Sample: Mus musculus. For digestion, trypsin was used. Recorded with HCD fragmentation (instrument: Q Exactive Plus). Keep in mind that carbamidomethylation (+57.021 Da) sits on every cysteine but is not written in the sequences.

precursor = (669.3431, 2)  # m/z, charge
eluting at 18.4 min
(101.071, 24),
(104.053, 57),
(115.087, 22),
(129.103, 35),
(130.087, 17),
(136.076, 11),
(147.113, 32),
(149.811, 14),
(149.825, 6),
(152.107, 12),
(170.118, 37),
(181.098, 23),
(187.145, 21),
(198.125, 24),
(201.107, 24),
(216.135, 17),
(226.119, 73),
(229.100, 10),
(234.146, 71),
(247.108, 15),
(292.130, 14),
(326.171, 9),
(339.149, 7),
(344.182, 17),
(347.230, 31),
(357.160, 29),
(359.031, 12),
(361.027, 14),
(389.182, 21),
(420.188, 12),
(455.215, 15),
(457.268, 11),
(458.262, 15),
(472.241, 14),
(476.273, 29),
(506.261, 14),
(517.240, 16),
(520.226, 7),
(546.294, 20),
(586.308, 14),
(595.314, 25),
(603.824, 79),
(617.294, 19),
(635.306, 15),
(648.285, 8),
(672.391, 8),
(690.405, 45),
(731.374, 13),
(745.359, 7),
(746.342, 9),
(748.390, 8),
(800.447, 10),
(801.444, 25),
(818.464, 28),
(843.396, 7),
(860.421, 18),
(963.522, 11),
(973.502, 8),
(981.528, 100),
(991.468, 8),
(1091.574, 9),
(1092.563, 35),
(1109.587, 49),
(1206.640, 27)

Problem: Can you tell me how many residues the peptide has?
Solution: Residue count: 10.

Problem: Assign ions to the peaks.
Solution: y1 147.113, y2 234.146, y3 347.230, y4 476.273, y5 690.405, y6 818.464, y7 981.528, y8 1109.587, y9 1206.640, y9^2+ 603.824, b2 229.100, b3 357.160, b4 520.226, b5 648.285, y1-H2O 129.103, y1-NH3 130.087, y2-H2O 216.135, y4-H2O 458.262, y5-H2O 672.391, y6-H2O 800.447, y6-NH3 801.444, y7-H2O 963.522, y8-H2O 1091.574, y8-NH3 1092.563, y8-H2O^2+ 546.294, y9-NH3^2+ 595.314, b3-H2O 339.149, a2 201.107, int PQ-CO 198.125, int PQ 226.119, int QY 292.130, int K(+86.04)E-H2O 326.171, int K(+86.04)E 344.182, int PQY 389.182, int QYQ 420.188, int K(+86.04)EL 457.268, int QK(+86.04)E 472.241, int YQK(+86.04) 506.261, int PQYQ 517.240, int YQK(+86.04)E 635.306, int PQYQK(+86.04) 731.374, int PQYQK(+86.04)E 860.421, imm. Q 101.071, imm. M 104.053, imm. Y 136.076

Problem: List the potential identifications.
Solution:
  MPQYQK(+86.04)ELSK | 0.90

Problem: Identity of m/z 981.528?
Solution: m/z 981.528 = y7; the last 7 residues (YQKELSK), charge 1+.

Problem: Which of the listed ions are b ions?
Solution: b2, b3, b4 and b5.

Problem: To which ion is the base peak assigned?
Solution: The identity of the m/z 981.528 peak is y7: the last 7 residues (YQKELSK), charge 1+.